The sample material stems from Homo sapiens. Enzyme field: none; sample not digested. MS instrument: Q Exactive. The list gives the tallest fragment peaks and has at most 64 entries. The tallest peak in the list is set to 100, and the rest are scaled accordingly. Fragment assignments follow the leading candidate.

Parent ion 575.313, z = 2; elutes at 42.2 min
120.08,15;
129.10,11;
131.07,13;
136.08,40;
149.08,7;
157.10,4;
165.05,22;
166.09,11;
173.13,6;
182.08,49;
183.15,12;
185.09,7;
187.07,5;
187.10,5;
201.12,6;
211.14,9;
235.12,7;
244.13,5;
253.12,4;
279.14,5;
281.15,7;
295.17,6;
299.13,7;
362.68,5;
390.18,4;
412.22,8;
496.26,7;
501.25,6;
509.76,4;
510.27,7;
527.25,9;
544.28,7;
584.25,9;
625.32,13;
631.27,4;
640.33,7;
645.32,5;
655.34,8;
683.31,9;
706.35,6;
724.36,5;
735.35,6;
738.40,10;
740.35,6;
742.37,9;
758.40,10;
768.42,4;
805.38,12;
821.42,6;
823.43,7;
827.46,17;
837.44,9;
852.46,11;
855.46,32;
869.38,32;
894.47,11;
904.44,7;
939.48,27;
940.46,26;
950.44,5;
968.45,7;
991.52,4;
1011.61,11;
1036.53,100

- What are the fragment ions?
  136.08	imm(Y)
157.10	internal-PS-CO
173.13	internal-SL-CO
182.08	y1
183.15	a2
185.09	internal-PS
201.12	internal-SL
211.14	b2
244.13	internal-DK
295.17	y2
299.13	internal-PSN
412.22	b4
509.76	y9-H2O++
527.25	internal-PSNID
625.32	y5
640.33	b6
655.34	internal-PSNIDK
738.40	y6
768.42	b7
827.46	a8
837.44	b8-H2O
855.46	b8
939.48	y8
1036.53	y9

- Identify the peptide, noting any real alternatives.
  * IPSNIDKSLY | secure
Apparently also in the isolation window: M(+15.99)PPQNVGEVY (2+), giving y2 281.15, b5 584.25, b6 683.31, b8 869.38, b9 968.45